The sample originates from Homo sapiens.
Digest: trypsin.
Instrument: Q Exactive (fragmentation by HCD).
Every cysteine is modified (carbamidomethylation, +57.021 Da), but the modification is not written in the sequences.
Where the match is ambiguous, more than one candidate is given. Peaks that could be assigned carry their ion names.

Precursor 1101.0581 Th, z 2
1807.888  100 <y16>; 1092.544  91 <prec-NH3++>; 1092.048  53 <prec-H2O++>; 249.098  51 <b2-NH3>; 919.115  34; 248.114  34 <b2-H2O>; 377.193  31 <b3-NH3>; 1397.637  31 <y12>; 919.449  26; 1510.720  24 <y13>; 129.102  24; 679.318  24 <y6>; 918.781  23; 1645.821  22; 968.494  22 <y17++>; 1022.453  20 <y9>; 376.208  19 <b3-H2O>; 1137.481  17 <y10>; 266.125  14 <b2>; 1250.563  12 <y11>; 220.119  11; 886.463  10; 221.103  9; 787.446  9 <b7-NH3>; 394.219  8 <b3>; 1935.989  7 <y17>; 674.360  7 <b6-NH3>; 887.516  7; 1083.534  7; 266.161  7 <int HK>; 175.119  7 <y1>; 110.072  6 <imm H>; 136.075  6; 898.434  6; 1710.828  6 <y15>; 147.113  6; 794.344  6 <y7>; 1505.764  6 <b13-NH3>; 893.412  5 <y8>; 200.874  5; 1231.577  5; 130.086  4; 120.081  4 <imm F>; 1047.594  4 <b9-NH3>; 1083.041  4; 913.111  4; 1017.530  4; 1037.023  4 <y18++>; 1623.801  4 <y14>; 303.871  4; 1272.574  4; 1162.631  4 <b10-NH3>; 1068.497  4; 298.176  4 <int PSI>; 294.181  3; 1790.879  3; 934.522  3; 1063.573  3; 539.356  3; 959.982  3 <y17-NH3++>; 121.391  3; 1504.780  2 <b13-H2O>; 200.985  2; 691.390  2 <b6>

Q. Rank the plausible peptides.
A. QHKPSIIFIDEVDSLCGSR (almost certain)